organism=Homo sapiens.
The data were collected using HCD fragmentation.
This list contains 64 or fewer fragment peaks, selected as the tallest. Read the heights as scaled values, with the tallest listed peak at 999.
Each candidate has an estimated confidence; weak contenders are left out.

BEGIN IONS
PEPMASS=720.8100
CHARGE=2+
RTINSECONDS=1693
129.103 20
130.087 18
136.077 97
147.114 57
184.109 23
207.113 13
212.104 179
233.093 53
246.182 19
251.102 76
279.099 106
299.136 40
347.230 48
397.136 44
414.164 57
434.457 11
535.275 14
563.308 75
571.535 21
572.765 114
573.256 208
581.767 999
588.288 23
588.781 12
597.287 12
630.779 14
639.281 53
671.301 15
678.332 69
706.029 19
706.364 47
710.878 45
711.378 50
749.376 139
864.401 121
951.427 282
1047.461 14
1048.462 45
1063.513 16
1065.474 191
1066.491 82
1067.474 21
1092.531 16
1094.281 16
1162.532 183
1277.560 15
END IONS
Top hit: YDPNSDADSETVK
Confidence: 90%
Molecular formula: C59H89N15O27; Intensity explained: 86%; Bond coverage: 11 of 12; Protein's organism: Homo sapiens; Observed mass: 1439.605 Da; Stretches of unproven order: S9-E10
Ion assignments: 147.114 y1 | 246.182 y2 | 347.230 y3 | 563.308 y5 | 678.332 y6 | 749.376 y7 | 864.401 y8 | 951.427 y9 | 1065.474 y10 | 1162.532 y11 | 581.767 y11^2+ | 1277.560 y12 | 639.281 y12^2+ | 279.099 b2 | 129.103 y1-H2O | 130.087 y1-NH3 | 1047.461 y10-H2O | 1048.462 y10-NH3 | 572.765 y11-H2O^2+ | 573.256 y11-NH3^2+ | 251.102 a2 | 184.109 internal PN-CO | 212.104 internal PN | 299.136 internal PNS | 414.164 internal DPNS | 136.077 imm(Y)